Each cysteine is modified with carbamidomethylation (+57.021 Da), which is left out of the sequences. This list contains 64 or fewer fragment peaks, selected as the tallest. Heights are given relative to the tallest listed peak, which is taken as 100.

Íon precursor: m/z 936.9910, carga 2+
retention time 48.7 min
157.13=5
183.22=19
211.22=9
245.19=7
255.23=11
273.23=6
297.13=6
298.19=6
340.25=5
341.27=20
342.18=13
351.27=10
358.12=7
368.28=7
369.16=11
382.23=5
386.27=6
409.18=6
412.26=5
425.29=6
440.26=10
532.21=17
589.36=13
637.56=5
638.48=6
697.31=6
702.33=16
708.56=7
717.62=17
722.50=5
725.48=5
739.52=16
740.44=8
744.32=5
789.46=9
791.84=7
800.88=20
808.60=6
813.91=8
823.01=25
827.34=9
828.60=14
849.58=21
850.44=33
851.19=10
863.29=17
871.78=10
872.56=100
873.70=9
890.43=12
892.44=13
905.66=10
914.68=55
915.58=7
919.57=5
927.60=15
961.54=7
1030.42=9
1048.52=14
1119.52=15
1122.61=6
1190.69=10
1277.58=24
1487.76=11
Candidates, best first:
- LGGSAPISAASATSLGHFTK	99%
Mass error: -3.6 ppm
Bond coverage: 11 of 19
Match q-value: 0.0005
From protein: Serine/threonine-protein kinase WNK1 (WNK1, Q9H4A3)
Residues: 2299-2318
Organism: Homo sapiens
Observed mass: 1871.967 Da
Peptide ends: one end was not made by the enzyme
Stretches of unproven order: L1-A5, P6-I7, H17-K20
Explained peaks: y13 = 1277.58, y4 = 532.21, y6 = 702.33, y11 = 1119.52, y10 = 1048.52, y5 = 589.36, y8 = 890.43, y15 = 1487.76, y12 = 1190.69, y7 = 789.46, y10-H2O = 1030.42, b5-H2O = 368.28, y9 = 961.54, a5 = 358.12, b5 = 386.27, b4-NH3 = 298.19, b4-H2O = 297.13, y15++ = 744.32

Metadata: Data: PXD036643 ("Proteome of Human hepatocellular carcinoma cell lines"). Taxon: Homo sapiens. Peptides were generated by digestion with trypsin. Spectra were recorded on Q Exactive HF using HCD fragmentation. The fragment scans are low resolution (about ±0.5 m/z).